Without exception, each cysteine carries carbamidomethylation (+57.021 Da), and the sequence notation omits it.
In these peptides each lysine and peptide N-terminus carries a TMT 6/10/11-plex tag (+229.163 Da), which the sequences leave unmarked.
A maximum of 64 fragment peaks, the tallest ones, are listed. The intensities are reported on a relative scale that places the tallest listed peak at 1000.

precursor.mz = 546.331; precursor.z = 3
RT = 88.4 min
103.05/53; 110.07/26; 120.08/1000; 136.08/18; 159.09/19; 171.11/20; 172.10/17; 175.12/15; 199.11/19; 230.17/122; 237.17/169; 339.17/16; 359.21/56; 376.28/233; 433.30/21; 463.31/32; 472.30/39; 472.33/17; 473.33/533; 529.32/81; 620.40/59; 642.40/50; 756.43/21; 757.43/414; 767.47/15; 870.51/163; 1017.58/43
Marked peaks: 120.08 is imm(F), 171.11 is int. IG, 230.17 is whole tag, 237.17 is y2++, 359.21 is b1, 376.28 is y1, 472.30 is b2, 473.33 is y2, 529.32 is b3, 620.40 is y3, 642.40 is b4, 757.43 is b5, 767.47 is y4, 870.51 is b6, 1017.58 is b7
Likeliest peptide: EIGLDLFFPK
Match confidence: near certain, 99%
Competing matches: none
Elemental formula: C74[13C]8H127N13[15N]2O19
Intensity explained: 92%
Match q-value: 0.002
From protein: non-specific protein-tyrosine kinase (PTK2B, A0A669EUF7)
Position in protein: 205-214
Protein's organism: Oreochromis niloticus
Neutral mass: 1635.971 Da
Stretches of unproven order: none

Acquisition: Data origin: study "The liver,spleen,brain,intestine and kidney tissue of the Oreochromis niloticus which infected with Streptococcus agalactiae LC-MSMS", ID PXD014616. Sample: Oreochromis niloticus niloticus. Sample details: fraction: 5. Enzyme used for proteolysis: trypsin. The spectra come from Q Exactive, and fragmentation was by HCD.